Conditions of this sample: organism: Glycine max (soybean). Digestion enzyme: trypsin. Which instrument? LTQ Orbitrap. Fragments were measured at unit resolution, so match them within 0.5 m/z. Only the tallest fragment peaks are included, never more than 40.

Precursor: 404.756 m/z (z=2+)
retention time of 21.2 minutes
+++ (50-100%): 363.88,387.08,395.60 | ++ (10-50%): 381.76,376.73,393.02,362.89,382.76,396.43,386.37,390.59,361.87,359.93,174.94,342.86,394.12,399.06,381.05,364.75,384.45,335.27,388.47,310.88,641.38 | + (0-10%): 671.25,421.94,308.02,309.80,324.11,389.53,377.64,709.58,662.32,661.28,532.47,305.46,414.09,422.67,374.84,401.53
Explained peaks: {"671.25": "y6", "662.32": "b6", "395.60": "precursor-H2O²⁺"}
Proposed sequence: HLILANK
Assignment confidence: low
Other contenders: none found